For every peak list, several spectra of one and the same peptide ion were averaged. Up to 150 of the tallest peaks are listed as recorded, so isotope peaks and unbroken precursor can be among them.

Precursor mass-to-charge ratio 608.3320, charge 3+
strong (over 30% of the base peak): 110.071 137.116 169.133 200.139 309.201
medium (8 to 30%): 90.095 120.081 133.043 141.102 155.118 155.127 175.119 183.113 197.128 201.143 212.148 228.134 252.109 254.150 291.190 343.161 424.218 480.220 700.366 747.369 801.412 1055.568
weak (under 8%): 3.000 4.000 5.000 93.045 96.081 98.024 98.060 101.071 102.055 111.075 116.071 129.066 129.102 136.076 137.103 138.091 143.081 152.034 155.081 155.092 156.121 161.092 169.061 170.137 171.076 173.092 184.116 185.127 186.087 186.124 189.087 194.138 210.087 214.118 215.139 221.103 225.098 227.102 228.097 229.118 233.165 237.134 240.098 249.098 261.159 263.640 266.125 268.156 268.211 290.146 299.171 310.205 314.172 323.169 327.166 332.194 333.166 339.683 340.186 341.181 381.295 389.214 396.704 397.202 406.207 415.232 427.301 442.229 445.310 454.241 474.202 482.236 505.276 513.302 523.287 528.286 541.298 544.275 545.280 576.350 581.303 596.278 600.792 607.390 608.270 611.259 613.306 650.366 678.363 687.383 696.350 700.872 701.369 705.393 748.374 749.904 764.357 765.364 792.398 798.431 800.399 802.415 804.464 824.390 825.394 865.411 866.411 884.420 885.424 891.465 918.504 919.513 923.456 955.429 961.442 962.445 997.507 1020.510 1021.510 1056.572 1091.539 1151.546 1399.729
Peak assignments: y(1) +K(+8.01) (155.127); y(2) +G (212.148); y(3) +P (309.201); y(4) +K(+8.01) (445.310); y(5) +M (576.350); y(6) +E (705.393); y(7) +V (804.464); y(8) +N (918.504); y(9) +H (1055.568); y(9)++ (528.286); y(13) (1399.729); y(13)++ (700.366); y(14)++ +V (749.904); y(15)++ +P (798.431); b(2) +NI (228.134); y(1)-H2O (137.116); y(2)-H2O (194.138); y(3)-H2O (291.190); y(4)-H2O (427.301); y(6)-H2O (687.383); a(2) (200.139); internal PVG (254.150); internal PVGS (341.181); internal NVE (343.161); internal EMK(+8.01) (397.202); internal PVGST (442.229); internal NVEM (474.202); internal HNVE (480.220); internal PVGSTV (541.298); Imm-E (102.055); Imm-H (110.071); Imm-H iso1 (111.075); a(2) iso1 (201.143); y(3) iso1 (310.205); y(13)++ iso1 (700.872); y(8) iso1 (919.513); y(9) iso1 (1056.572)
Candidate peptides:
1. NIPVGSTVHNVEMK(+8.01)PGK(+8.01) [99%]
Mods: a heavy SILAC label on K14 and a heavy SILAC label on K17; Theoretical neutral mass: 1821.9742 Da; Source protein: Large ribosomal subunit protein uL2 (rplB, P60422); Order taken from the database: N1-I2, G5-V8

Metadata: Sample origin: Escherichia coli. The spectra were recorded with HCD fragmentation.